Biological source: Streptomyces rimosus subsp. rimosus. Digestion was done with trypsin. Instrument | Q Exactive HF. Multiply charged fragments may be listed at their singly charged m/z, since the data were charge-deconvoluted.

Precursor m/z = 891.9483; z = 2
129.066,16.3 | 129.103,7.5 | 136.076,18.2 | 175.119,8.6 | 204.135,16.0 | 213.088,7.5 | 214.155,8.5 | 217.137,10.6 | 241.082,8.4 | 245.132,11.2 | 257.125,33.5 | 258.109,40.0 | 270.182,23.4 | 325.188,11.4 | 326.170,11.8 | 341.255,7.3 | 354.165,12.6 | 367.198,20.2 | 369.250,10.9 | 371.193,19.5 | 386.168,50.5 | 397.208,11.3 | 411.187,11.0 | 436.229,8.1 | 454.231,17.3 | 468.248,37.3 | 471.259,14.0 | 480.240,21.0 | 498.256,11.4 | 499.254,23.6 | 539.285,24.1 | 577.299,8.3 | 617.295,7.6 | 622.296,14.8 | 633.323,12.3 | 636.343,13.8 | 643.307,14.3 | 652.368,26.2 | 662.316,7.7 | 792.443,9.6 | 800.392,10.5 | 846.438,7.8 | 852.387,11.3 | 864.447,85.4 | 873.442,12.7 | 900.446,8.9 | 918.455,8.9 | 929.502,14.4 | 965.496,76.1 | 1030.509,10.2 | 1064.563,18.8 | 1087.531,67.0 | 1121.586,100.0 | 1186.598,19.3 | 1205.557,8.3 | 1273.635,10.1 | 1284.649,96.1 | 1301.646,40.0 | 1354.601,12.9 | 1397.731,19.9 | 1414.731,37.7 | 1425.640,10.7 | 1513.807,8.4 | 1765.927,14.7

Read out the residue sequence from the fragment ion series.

Charge 2+ and m/z 891.9483 put the neutral mass of the precursor at 1781.882 Da.

We read the y series from the C-terminus, starting from water plus a proton (19.018):
y2 204.135: +185.117 = perhaps G + K (order unknown)
y3 367.198: +163.063 = Y
y4 468.248: +101.050 = T
y5 539.285: +71.037 = A
y6 652.368: +113.083 = L/I
y8 864.447: +212.079 = perhaps D + P (order unknown)
y9 965.496: +101.049 = T
y10 1064.563: +99.067 = V
y11 1121.586: +57.023 = G
y12 1284.649: +163.063 = Y
y13 1397.731: +113.082 = L/I
Gap from the last y ion to MH+: 385.16 = an unassigned stretch

b-ion series, N-terminus onward, starting at 1.007 (a proton):
b(n) 129.066: +128.059 = perhaps Q, or A + G (order unknown)
b(n) 257.125: +128.059 = Q
b(n) 386.168: +129.043 = E
b(n) 499.254: +113.086 = L/I
b(n) 662.316: +163.062 = Y

From these steps alone: <128.059>QELYGVT<212.079>LATY<185.117>. L stands for leucine or isoleucine, which have the same mass.

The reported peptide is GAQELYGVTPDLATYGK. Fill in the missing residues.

128.059 Da is GA, whose residues add up to 128.059.
212.079 Da is PD, whose residues add up to 212.080.
185.117 Da is GK, whose residues add up to 185.116.
The peptide's calculated mass is 1781.884 Da.

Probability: 99%
Annotated peaks:
1121.586  y11+
1284.649  y12+
864.447  y8+
965.496  y9+
386.168  b4+
258.109  internal QE
468.248  y4+
257.125  b3+
652.368  y6+
539.285  y5+
499.254  b5+
367.198  y3+
1397.731  y13+
371.193  internal QEL
1064.563  y10+
136.076  Imm-Y
129.066  b2+
204.135  y2+
471.259  a5+
326.170  internal PDL
498.256  internal PDLAT
397.208  internal PDLA
800.392  b8-H2O+
846.438  y8-H2O+
662.316  b6+
129.103  y1-H2O+
213.088  internal PD